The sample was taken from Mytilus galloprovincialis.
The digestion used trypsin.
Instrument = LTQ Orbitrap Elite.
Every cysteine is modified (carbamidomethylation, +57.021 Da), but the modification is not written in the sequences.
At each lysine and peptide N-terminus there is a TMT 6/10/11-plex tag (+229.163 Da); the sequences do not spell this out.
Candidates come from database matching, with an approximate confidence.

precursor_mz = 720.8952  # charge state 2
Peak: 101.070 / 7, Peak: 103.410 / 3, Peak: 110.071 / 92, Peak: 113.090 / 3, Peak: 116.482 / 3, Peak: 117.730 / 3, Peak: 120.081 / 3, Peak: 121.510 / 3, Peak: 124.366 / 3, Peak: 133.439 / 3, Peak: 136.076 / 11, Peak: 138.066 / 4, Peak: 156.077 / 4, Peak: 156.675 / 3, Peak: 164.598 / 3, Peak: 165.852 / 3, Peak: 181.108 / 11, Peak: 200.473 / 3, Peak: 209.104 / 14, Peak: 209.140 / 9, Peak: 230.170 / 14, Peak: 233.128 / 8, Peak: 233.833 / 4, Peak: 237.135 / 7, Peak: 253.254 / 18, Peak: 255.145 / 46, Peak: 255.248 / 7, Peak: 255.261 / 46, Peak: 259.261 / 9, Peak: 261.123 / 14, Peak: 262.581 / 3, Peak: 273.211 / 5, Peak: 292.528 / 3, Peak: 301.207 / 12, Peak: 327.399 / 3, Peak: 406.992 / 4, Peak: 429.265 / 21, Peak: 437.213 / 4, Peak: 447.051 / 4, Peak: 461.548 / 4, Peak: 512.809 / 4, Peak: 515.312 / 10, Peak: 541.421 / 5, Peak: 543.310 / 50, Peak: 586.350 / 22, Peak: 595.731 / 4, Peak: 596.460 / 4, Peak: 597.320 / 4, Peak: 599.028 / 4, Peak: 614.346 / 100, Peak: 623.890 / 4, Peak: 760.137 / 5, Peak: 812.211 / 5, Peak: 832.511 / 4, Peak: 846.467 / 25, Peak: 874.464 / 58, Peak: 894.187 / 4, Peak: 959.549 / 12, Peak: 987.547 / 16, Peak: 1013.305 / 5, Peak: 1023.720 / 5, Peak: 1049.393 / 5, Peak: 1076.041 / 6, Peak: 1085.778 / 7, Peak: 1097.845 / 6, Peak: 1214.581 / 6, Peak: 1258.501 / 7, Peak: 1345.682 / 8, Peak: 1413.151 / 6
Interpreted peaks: y2 +HV = 255.145 | b1 +A = 301.207 | b2 +Q = 429.265 | b3 +N = 543.310 | b4 +A = 614.346 | b6 +PY = 874.464 | b7 +L = 987.547 | y2-H2O = 237.135 | y4-NH3 = 437.213 | b4-NH3 = 597.320 | a1 = 273.211 | a3 = 515.312 | a4 = 586.350 | a6 = 846.467 | a7 = 959.549 | int AH-CO = 181.108 | int AH = 209.104 | int PY-CO = 233.128 | int PY = 261.123 | immonium Q = 101.070 | immonium H = 110.071 | immonium Y = 136.076 | whole tag = 230.170
Proposed sequence: AQNAPYLQAHV
Estimated confidence: 0.99
Other contenders: none in contention
Modified residues: only the fixed ones
Formula: C62[13C]4H102N17[15N]O18
Monoisotopic mass: 1439.7724 Da
Error: +2.4 ppm
Explained intensity: 68%
Bonds covered: 7 of 10
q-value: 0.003
Protein: Collagen, type II, alpha (MGAL_10B034337, A0A8B6FD83)
Position in protein: 163-173
Measured neutral mass: 1439.776 Da
Termini: one end was not made by the enzyme